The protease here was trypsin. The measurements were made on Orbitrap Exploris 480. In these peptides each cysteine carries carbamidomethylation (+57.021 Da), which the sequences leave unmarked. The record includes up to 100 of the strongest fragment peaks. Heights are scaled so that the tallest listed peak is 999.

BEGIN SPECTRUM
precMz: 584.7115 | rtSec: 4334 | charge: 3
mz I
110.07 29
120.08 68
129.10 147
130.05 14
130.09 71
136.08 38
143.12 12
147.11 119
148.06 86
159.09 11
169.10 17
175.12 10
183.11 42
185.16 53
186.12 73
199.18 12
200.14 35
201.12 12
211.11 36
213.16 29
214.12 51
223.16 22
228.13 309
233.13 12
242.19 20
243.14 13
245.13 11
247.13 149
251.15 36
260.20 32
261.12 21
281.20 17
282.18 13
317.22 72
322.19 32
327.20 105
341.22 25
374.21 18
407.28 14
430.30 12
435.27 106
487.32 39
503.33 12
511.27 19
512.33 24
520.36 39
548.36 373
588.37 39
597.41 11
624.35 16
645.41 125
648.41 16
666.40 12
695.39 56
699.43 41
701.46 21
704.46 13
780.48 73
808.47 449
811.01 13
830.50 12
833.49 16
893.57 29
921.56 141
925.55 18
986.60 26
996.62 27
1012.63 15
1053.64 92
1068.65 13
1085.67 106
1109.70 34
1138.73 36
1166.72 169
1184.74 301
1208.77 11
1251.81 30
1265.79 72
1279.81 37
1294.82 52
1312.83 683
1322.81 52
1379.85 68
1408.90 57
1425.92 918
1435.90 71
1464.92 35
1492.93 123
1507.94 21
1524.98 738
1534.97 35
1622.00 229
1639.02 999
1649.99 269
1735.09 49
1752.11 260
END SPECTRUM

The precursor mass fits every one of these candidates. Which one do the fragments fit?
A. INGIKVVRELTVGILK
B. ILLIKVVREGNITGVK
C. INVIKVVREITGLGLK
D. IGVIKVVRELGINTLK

C, i.e. INVIKVVREITGLGLK.

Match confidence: 90%
Peak labels:
129.10,y1-18
130.09,y1-17
147.11,y1
185.16,internal-VI-28
186.12,internal-NV-28
200.14,a2
211.11,b2-17
213.16,internal-VI
214.12,internal-NV
228.13,b2
242.19,y2-18
243.14,internal-EI
260.20,y2
317.22,y3
327.20,b3
341.22,internal-GLGL
430.30,y4
487.32,y5
588.37,y6
648.41,y12-17(2+)
701.46,y7
704.46,y13-18(2+)
811.01,y15-18(2+)
830.50,y8
986.60,y9
1068.65,y10-17
1085.67,y10
1166.72,y11-18
1184.74,y11
1265.79,b11
1294.82,y12-18
1312.83,y12
1322.81,b12
1408.90,y13-17
1425.92,y13
1435.90,b13
1464.92,a14
1492.93,b14
1524.98,y14
1622.00,y15-17
1639.02,y15
1752.11,p
Looks chimeric with: HIALLPYIVE (2+), giving y1 148.06, y2 247.13, b2 251.15, b3 322.19, b4 435.27, b5 548.36, b6 645.41, b7 808.47, b8 921.56